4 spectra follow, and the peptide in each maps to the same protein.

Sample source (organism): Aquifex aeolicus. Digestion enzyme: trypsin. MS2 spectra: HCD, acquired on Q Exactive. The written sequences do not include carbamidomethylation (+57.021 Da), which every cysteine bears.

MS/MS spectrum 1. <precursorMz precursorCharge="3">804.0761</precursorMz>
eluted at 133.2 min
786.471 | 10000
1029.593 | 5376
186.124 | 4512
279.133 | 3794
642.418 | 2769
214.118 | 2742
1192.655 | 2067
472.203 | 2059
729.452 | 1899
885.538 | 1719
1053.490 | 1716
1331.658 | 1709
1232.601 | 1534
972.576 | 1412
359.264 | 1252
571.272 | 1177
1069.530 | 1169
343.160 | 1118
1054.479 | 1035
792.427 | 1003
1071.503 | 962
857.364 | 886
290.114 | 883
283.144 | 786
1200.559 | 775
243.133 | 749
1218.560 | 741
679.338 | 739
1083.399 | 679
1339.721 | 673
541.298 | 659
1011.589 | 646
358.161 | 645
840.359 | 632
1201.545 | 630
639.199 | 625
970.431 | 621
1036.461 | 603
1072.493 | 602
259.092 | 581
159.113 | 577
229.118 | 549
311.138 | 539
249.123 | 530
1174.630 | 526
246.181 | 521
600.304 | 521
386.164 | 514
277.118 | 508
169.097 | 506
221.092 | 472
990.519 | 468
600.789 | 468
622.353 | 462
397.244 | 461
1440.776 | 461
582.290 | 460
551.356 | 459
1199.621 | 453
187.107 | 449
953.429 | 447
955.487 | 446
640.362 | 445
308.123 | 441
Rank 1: NVEEVGNDLTFYGSVGSPSVLVK - confident
Peak assignments:
786.471 | 10000 <y8>
1029.593 | 5376 <y11>
186.124 | 4512 <a2>
279.133 | 3794 <?>
642.418 | 2769 <y6>
214.118 | 2742 <b2>
1192.655 | 2067 <y12>
472.203 | 2059 <b4>
729.452 | 1899 <y7>
885.538 | 1719 <y9>
1053.490 | 1716 <b10-H2O>
1331.658 | 1709 <?>
1232.601 | 1534 <?>
972.576 | 1412 <y10>
359.264 | 1252 <y3>
571.272 | 1177 <b5>
1069.530 | 1169 <?>
343.160 | 1118 <b3>
1054.479 | 1035 <?>
792.427 | 1003 <?>
1071.503 | 962 <b10>
857.364 | 886 <b8>
290.114 | 883 <internal-YGS-H2O>
283.144 | 786 <internal-FY-CO>
1200.559 | 775 <b11-H2O>
243.133 | 749 <?>
1218.560 | 741 <b11>
679.338 | 739 <?>
1083.399 | 679 <?>
1339.721 | 673 <y13>
541.298 | 659 <?>
1011.589 | 646 <y11-H2O>
358.161 | 645 <internal-VEE>
840.359 | 632 <?>
1201.545 | 630 <b11-NH3>
639.199 | 625 <?>
970.431 | 621 <?>
1036.461 | 603 <?>
1072.493 | 602 <?>
259.092 | 581 <internal-EE>
159.113 | 577 <internal-SV-CO>
229.118 | 549 <internal-VE>
311.138 | 539 <internal-FY>
249.123 | 530 <internal-TF>
1174.630 | 526 <?>
246.181 | 521 <y2>
600.304 | 521 <?>
386.164 | 514 <internal-VGND>
277.118 | 508 <?>
169.097 | 506 <internal-SV-H2O>
221.092 | 472 <internal-YG>
990.519 | 468 <?>
600.789 | 468 <?>
622.353 | 462 <?>
397.244 | 461 <internal-PSVL>
1440.776 | 461 <y14>
582.290 | 460 <?>
551.356 | 459 <?>
1199.621 | 453 <?>
187.107 | 449 <internal-SV>
953.429 | 447 <b9-NH3>
955.487 | 446 <?>
640.362 | 445 <?>
308.123 | 441 <internal-YGS>

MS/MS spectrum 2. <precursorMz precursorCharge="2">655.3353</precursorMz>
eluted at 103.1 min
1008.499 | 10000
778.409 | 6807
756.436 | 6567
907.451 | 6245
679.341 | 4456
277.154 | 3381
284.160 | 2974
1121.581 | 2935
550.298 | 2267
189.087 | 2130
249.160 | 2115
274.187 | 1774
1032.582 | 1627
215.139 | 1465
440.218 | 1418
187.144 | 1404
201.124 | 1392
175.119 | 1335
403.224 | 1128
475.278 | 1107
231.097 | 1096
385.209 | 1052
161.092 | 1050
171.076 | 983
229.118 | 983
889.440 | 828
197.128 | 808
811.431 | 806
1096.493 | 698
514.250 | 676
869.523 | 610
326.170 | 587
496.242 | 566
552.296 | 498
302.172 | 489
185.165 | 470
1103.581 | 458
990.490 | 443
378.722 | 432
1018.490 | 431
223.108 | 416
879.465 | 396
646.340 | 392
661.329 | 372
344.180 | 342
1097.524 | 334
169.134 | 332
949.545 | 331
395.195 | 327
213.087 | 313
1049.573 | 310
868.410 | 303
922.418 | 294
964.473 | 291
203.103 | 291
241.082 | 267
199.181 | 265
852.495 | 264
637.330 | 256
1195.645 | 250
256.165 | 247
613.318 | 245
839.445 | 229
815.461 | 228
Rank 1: STLTEVEFEVR - confident
Peak assignments:
1008.499 | 10000 <y8>
778.409 | 6807 <y6>
756.436 | 6567 <?>
907.451 | 6245 <?>
679.341 | 4456 <y5>
277.154 | 3381 <?>
284.160 | 2974 <b3-H2O>
1121.581 | 2935 <y9>
550.298 | 2267 <y4>
189.087 | 2130 <b2>
249.160 | 2115 <?>
274.187 | 1774 <y2>
1032.582 | 1627 <?>
215.139 | 1465 <internal-TL>
440.218 | 1418 <?>
187.144 | 1404 <internal-TL-CO>
201.124 | 1392 <internal-EV-CO>
175.119 | 1335 <y1>
403.224 | 1128 <?>
475.278 | 1107 <?>
231.097 | 1096 <internal-TE>
385.209 | 1052 <b4-H2O>
161.092 | 1050 <a2>
171.076 | 983 <b2-H2O>
229.118 | 983 <internal-EV>
889.440 | 828 <?>
197.128 | 808 <internal-TL-H2O>
811.431 | 806 <?>
1096.493 | 698 <?>
514.250 | 676 <b5-H2O>
869.523 | 610 <?>
326.170 | 587 <internal-LTE-H2O>
496.242 | 566 <y8-NH3 2+>
552.296 | 498 <y9-H2O 2+>
302.172 | 489 <b3>
185.165 | 470 <?>
1103.581 | 458 <y9-H2O>
990.490 | 443 <y8-H2O>
378.722 | 432 <?>
1018.490 | 431 <?>
223.108 | 416 <?>
879.465 | 396 <?>
646.340 | 392 <?>
661.329 | 372 <y5-H2O>
344.180 | 342 <internal-LTE>
1097.524 | 334 <?>
169.134 | 332 <?>
949.545 | 331 <?>
395.195 | 327 <?>
213.087 | 313 <internal-TE-H2O>
1049.573 | 310 <?>
868.410 | 303 <?>
922.418 | 294 <?>
964.473 | 291 <?>
203.103 | 291 <internal-TE-CO>
241.082 | 267 <?>
199.181 | 265 <?>
852.495 | 264 <?>
637.330 | 256 <?>
1195.645 | 250 <?>
256.165 | 247 <?>
613.318 | 245 <b6-H2O>
839.445 | 229 <?>
815.461 | 228 <?>
Probably mixed in: IYYIPATQIAR, 2+, precursor 654.87. Ions: b2 277.154, b3 440.218, y7 756.436, y8 869.523, y9 1032.582, y10 1195.645

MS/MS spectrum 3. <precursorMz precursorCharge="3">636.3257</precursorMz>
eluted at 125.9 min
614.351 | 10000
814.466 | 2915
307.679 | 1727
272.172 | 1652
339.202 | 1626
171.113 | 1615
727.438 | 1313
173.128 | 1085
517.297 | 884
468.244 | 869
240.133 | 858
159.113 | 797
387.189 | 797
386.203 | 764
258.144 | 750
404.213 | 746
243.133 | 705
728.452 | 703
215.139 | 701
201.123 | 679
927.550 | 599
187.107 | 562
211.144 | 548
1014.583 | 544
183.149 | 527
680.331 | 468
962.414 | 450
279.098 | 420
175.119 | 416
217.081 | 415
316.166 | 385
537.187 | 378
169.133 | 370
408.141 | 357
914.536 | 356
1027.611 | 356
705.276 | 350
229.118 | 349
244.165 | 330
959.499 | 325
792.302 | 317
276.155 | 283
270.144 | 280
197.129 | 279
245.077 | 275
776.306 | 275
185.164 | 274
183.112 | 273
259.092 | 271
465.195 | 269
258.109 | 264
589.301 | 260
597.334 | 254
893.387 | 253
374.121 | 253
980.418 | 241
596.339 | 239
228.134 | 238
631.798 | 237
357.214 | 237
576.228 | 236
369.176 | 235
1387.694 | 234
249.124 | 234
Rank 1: AVSVYDEESLSIPLQEK - confident
Peak assignments:
614.351 | 10000 <y5>
814.466 | 2915 <y7>
307.679 | 1727 <y5 2+>
272.172 | 1652 <?>
339.202 | 1626 <b4-H2O>
171.113 | 1615 <b2>
727.438 | 1313 <y6>
173.128 | 1085 <internal-SL-CO>
517.297 | 884 <y4>
468.244 | 869 <internal-PLQE>
240.133 | 858 <b3-H2O>
159.113 | 797 <internal-VS-CO>
387.189 | 797 <y3-NH3>
386.203 | 764 <y3-H2O>
258.144 | 750 <b3>
404.213 | 746 <y3>
243.133 | 705 <?>
728.452 | 703 <?>
215.139 | 701 <?>
201.123 | 679 <internal-SL>
927.550 | 599 <y8>
187.107 | 562 <internal-VS>
211.144 | 548 <internal-IP>
1014.583 | 544 <y9>
183.149 | 527 <internal-IP-CO>
680.331 | 468 <?>
962.414 | 450 <b9-H2O>
279.098 | 420 <internal-YD>
175.119 | 416 <?>
217.081 | 415 <internal-ES>
316.166 | 385 <?>
537.187 | 378 <?>
169.133 | 370 <?>
408.141 | 357 <internal-YDE>
914.536 | 356 <?>
1027.611 | 356 <?>
705.276 | 350 <?>
229.118 | 349 <?>
244.165 | 330 <?>
959.499 | 325 <?>
792.302 | 317 <?>
276.155 | 283 <y2>
270.144 | 280 <?>
197.129 | 279 <?>
245.077 | 275 <internal-DE>
776.306 | 275 <?>
185.164 | 274 <?>
183.112 | 273 <internal-SL-H2O>
259.092 | 271 <internal-EE>
465.195 | 269 <internal-SVYD>
258.109 | 264 <internal-QE>
589.301 | 260 <?>
597.334 | 254 <?>
893.387 | 253 <b8>
374.121 | 253 <internal-DEE>
980.418 | 241 <b9>
596.339 | 239 <y5-H2O>
228.134 | 238 <?>
631.798 | 237 <?>
357.214 | 237 <b4>
576.228 | 236 <?>
369.176 | 235 <?>
1387.694 | 234 <y12>
249.124 | 234 <?>

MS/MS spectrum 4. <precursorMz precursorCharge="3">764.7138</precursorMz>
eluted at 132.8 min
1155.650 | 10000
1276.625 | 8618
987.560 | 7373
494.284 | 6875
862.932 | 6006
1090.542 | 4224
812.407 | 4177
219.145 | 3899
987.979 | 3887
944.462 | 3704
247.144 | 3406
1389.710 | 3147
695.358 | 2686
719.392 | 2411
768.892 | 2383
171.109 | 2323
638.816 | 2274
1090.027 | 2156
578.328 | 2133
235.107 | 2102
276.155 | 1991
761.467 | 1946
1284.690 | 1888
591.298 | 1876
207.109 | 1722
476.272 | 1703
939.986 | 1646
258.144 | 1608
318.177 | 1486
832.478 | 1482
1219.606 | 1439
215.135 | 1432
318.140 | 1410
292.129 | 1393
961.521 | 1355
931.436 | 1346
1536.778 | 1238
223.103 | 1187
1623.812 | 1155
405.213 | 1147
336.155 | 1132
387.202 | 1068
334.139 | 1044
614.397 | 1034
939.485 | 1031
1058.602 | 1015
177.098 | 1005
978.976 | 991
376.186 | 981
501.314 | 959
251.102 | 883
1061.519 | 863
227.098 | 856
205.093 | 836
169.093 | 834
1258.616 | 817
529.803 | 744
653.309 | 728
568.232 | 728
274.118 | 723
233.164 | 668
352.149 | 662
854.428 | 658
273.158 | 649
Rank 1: LGFSYTSFLGEEEIKDTVEK - confident
Peak assignments:
1155.650 | 10000 <?>
1276.625 | 8618 <y11>
987.560 | 7373 <?>
494.284 | 6875 <?>
862.932 | 6006 <y15 2+>
1090.542 | 4224 <?>
812.407 | 4177 <y14 2+>
219.145 | 3899 <?>
987.979 | 3887 <y17 2+>
944.462 | 3704 <y16 2+>
247.144 | 3406 <?>
1389.710 | 3147 <y12>
695.358 | 2686 <y12 2+>
719.392 | 2411 <y6>
768.892 | 2383 <y13 2+>
171.109 | 2323 <?>
638.816 | 2274 <y11 2+>
1090.027 | 2156 <y19 2+>
578.328 | 2133 <?>
235.107 | 2102 <internal-FS>
276.155 | 1991 <y2>
761.467 | 1946 <?>
1284.690 | 1888 <?>
591.298 | 1876 <y5>
207.109 | 1722 <?>
476.272 | 1703 <y4>
939.986 | 1646 <?>
258.144 | 1608 <y2-H2O>
318.177 | 1486 <b3>
832.478 | 1482 <y7>
1219.606 | 1439 <y10>
215.135 | 1432 <?>
318.140 | 1410 <?>
292.129 | 1393 <internal-GFS>
961.521 | 1355 <y8>
931.436 | 1346 <?>
1536.778 | 1238 <y13>
223.103 | 1187 <?>
1623.812 | 1155 <y14>
405.213 | 1147 <b4>
336.155 | 1132 <internal-TSF>
387.202 | 1068 <b4-H2O>
334.139 | 1044 <internal-SYT-H2O>
614.397 | 1034 <?>
939.485 | 1031 <?>
1058.602 | 1015 <?>
177.098 | 1005 <?>
978.976 | 991 <y17-H2O 2+>
376.186 | 981 <?>
501.314 | 959 <?>
251.102 | 883 <internal-SY>
1061.519 | 863 <y18 2+>
227.098 | 856 <?>
205.093 | 836 <?>
169.093 | 834 <?>
1258.616 | 817 <y11-H2O>
529.803 | 744 <?>
653.309 | 728 <?>
568.232 | 728 <?>
274.118 | 723 <internal-GFS-H2O>
233.164 | 668 <?>
352.149 | 662 <internal-SYT>
854.428 | 658 <?>
273.158 | 649 <?>

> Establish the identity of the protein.
Peptide maturation (pmbA, O67719).

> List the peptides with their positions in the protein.
LGFSYTSFLGEEEIKDTVEK (58-77), AVSVYDEESLSIPLQEK (102-118), STLTEVEFEVR (142-152), NVEEVGNDLTFYGSVGSPSVLVK (412-434).

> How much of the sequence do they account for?
Together they cover 71 out of 441 residues (16%).